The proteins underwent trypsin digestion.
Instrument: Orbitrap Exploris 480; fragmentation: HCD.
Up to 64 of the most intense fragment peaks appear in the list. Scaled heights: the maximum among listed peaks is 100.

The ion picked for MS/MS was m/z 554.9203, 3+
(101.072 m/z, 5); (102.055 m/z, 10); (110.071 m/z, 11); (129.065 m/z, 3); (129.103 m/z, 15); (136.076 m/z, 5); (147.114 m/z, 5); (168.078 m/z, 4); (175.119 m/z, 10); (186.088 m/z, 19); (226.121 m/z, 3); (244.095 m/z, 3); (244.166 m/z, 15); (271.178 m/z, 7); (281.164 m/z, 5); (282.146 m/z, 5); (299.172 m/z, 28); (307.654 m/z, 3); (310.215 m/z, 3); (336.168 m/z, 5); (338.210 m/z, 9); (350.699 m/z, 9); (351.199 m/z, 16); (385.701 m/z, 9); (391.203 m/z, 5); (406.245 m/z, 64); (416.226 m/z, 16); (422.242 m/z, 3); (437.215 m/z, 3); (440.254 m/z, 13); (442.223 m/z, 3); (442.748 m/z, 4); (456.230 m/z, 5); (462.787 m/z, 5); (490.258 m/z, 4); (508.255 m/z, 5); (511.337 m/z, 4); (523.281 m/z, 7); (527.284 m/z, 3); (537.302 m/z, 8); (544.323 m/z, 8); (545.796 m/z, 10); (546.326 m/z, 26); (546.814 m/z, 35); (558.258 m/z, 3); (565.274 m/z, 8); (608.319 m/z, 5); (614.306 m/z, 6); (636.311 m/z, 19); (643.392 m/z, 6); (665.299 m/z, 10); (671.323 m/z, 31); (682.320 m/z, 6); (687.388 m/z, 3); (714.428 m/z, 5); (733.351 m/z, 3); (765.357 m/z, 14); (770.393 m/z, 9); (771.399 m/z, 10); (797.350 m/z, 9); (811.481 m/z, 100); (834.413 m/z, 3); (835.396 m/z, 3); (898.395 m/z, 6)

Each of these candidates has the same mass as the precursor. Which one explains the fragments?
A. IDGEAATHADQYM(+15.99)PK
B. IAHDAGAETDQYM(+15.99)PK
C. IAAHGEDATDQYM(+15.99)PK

Answer: B
The matched b and y ions number 5 for A, 11 for B and 7 for C.

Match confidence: confident
Fragment assignments: 147.114 = y1; 244.166 = y2; 391.203 = y3; 682.320 = y5; 797.350 = y6; 898.395 = y7; 437.215 = b4; 508.255 = b5; 565.274 = b6; 636.311 = b7; 765.357 = b8; 129.103 = y1-H2O; 665.299 = y5-NH3; 733.351 = y6-CH4SO; 608.319 = a7; 101.072 = imm. Q; 102.055 = imm. E; 110.071 = imm. H; 136.076 = imm. Y
Probable co-eluting peptide: QGIPAVKPGSR (2+, m/z 555.33): 175.119 = y1; 186.088 = b2; 299.172 = b3; 416.226 = y4; 544.323 = y5; 643.392 = y6; 714.428 = y7; 811.481 = y8